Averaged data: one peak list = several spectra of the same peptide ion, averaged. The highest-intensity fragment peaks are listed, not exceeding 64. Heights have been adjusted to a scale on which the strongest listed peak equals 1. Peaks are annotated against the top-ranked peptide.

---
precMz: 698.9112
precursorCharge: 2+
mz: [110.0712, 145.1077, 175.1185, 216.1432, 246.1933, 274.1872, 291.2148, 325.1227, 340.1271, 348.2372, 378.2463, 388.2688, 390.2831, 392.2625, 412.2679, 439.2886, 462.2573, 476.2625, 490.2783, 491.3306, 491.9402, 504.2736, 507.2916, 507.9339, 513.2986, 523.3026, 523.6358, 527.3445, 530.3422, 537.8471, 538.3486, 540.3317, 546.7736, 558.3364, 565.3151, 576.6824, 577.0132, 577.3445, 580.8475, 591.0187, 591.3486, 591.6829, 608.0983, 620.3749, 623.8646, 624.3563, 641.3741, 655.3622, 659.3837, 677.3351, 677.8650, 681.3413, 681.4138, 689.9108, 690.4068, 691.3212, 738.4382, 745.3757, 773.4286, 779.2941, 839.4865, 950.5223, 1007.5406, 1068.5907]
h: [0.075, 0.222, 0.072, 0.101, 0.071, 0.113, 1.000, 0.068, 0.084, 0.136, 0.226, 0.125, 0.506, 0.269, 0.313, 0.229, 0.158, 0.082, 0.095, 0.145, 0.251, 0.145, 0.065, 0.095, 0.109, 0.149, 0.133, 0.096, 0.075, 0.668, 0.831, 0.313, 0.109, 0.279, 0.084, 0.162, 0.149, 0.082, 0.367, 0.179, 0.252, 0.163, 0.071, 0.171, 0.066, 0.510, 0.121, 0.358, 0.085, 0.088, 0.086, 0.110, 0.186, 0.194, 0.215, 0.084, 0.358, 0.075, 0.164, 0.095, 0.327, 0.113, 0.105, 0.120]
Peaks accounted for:
mz,ion
291.2148,y1
390.2831,y2
527.3445,y3
681.4138,y5
738.4382,y6
839.4865,y7
1068.5907,y9
558.3364,b4
659.3837,b5
773.4286,b7
1007.5406,b9
504.2736,b9^2+
274.1872,y1-17
950.5223,y8-17
412.2679,b3-18
540.3317,b4-18
641.3741,b5-18
530.3422,a4
689.9108,precursor-18^2+
110.0712,imm H
145.1077,intact tag
690.4068,precursor-18^2+ iso1
Putative peptide: [+144.1021]-ALTQTGGPHVK[+144.1021]
How sure: firm, 99%
Mods: an iTRAQ 4-plex tag on the N-terminus and an iTRAQ 4-plex tag on K11; Chemical formula: C56[13C]6H105N17[15N]2O17; Matched intensity: 41%; Stretches of unproven order: A1-L2, T3-Q4

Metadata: Species of origin: Plasmodium falciparum. Fragmentation method: HCD.